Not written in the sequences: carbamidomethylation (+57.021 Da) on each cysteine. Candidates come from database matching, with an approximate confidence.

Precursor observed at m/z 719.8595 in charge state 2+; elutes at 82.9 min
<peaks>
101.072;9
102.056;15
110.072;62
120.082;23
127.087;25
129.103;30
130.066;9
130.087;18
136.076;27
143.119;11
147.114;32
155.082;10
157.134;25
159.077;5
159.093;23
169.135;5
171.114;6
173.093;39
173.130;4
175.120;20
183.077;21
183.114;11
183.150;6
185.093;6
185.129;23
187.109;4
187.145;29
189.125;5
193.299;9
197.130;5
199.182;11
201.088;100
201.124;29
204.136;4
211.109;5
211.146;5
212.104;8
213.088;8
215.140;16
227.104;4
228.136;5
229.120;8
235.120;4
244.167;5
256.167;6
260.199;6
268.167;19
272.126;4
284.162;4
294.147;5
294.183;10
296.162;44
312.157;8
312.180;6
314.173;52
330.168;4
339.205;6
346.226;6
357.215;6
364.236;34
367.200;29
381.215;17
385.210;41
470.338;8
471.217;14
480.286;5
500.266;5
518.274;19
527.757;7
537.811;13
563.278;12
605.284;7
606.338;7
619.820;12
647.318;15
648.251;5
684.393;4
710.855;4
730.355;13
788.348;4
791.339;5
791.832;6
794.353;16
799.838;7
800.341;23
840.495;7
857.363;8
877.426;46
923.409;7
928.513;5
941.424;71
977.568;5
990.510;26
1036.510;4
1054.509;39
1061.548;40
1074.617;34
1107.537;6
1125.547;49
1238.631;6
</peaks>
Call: EAIAIFM(ox)EHSFK [99%]
PTMs: oxidation on M7 | Calculated monoisotopic mass: 1437.6962 Da | Precursor error: +5.7 ppm | Backbone bonds with an ion: 10 of 11 | Measured neutral mass: 1437.704 Da | Order not fixed by the main ion series: E1-A2
Assignments: a1 102.056, imm(H) 110.072, imm(F) 120.082, y1-H2O 129.103, y1-NH3 130.087, y1 147.114, int AI-CO 157.134, a2 173.093, b2-H2O 183.077, int AI 185.129, b2 201.088, int AIA 256.167, y2 294.183, b3-H2O 296.162, b3 314.173, a4 357.215, b4-H2O 367.200, y3 381.215, b4 385.210, y7++ 471.217, b5-H2O 480.286, y4-H2O 500.266, y4 518.274, y8++ 527.757, y9++ 563.278, y10++ 619.820, y5 647.318, prec-H2O++ 710.855, y6-CH4SO 730.355, y6 794.353, y7-CH4SO 877.426, y7-H2O 923.409, y7 941.424, y8-CH4SO 990.510, y8 1054.509, y9-CH4SO 1061.548, y9-H2O 1107.537, y9 1125.547, y10 1238.631

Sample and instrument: The sample was sourced from Homo sapiens. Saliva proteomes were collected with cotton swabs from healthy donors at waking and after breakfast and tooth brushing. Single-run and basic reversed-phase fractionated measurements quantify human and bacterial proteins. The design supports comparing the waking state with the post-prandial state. Sample details: material: saliva; clinical group: healthy. Proteins were proteolysed with trypsin. Fragmentation method: HCD.